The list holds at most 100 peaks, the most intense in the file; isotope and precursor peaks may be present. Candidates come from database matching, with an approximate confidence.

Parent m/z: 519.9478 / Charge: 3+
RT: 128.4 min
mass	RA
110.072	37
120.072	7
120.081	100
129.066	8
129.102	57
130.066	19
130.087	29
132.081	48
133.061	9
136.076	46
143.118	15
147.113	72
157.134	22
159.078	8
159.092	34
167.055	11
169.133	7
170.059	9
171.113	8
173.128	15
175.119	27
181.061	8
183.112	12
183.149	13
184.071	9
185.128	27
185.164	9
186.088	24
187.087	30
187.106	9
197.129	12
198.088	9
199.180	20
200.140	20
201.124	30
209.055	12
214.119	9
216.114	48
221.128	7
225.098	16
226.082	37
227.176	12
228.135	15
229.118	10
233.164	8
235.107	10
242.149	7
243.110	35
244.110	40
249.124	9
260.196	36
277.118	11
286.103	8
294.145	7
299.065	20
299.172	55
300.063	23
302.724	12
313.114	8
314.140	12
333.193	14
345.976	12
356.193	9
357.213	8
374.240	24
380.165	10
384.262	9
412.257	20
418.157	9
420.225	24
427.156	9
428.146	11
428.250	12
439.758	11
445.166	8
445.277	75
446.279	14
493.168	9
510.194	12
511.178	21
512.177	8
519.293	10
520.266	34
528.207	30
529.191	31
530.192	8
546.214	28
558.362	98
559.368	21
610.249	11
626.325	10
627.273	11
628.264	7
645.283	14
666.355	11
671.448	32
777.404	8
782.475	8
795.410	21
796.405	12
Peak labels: 147.113: y_1; 260.196: y_2; 374.240: y_3; 445.277: y_4; 558.362: y_5; 671.448: y_6; 243.110: b_2; 445.166: b_4; 546.214: b_5; 645.283: b_6; 129.102: y_1-H2O; 130.087: y_1-NH3; 357.213: y_3-NH3; 428.250: y_4-NH3; 782.475: y_7-NH3; 225.098: b_2-H2O; 226.082: b_2-NH3; 313.114: b_3-NH3; 427.156: b_4-H2O; 428.146: b_4-NH3; 528.207: b_5-H2O; 529.191: b_5-NH3; 627.273: b_6-H2O; 628.264: b_6-NH3; 299.172: internal IAN; 356.193: internal NQL; 412.257: internal LIAN; 418.157: internal NSDT; 446.279: y_4 iso1; 530.192: b_5-NH3 iso1; 559.368: y_5 iso1
Likeliest peptide: QNSDTVNQLIANLK [99%]
Elemental formula: C65H112N20O24
Measured neutral mass: 1556.822 Da
Residues the ladder does not order: Q1-N2, S3-D4, N7-Q8

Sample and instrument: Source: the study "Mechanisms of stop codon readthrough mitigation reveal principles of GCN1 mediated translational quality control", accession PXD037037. The study covers Caenorhabditis elegans and Homo sapiens. Protein cleavage by trypsin. The mass spectrometer used was Q Exactive HF, with HCD as the fragmentation method.